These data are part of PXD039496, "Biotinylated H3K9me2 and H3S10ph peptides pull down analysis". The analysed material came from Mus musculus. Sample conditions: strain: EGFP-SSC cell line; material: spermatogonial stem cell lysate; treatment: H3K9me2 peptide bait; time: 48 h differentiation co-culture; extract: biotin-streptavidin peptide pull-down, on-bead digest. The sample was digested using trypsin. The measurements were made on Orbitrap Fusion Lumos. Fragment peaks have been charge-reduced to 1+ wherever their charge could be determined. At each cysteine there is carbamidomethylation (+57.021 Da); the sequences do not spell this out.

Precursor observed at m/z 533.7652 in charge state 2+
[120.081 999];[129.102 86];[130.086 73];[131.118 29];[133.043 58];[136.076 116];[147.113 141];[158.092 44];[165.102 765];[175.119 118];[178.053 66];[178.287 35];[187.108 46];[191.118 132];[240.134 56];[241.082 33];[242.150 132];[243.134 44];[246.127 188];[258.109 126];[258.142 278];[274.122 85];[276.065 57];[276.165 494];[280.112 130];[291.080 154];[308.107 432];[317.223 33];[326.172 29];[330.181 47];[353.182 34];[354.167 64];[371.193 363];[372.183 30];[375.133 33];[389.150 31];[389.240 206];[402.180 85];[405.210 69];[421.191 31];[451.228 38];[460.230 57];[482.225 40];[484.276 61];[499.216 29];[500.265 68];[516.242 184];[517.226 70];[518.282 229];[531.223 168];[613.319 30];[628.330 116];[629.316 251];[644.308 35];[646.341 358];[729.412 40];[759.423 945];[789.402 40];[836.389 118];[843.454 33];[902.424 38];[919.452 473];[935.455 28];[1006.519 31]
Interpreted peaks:
120.081	imm(F)
129.102	y1-18
130.086	y1-17
133.043	imm(C(cam))
147.113	y1
242.150	int. IQ
243.134	int. EI
246.127	int. CI-28
258.109	int. QE
258.142	y2-18
274.122	int. CI
280.112	a2
308.107	b2
353.182	int. IQE-18
371.193	int. IQE
389.240	y3
402.180	int. CIQ
421.191	b3
451.228	y7-18^2+
460.230	y7^2+
484.276	int. IQEI
518.282	y4
531.223	int. CIQE
628.330	y5-18
629.316	y5-17
646.341	y5
759.423	y6
919.452	y7
Top hit: FCIQEIEK
ID confidence: very high, 99%
Could also be: none
Modified residues: only the fixed ones | Formula: C47H75N11O15S | Theoretical neutral mass: 1065.5165 Da | Precursor error: -0.6 ppm | Share of listed intensity explained: 65% | Bonds covered: 6 of 7 | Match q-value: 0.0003 | From protein: RRP12-like protein (Rrp12, Q6P5B0) | Location: 288-295 | Organism: Mus musculus | Neutral mass: 1065.516 Da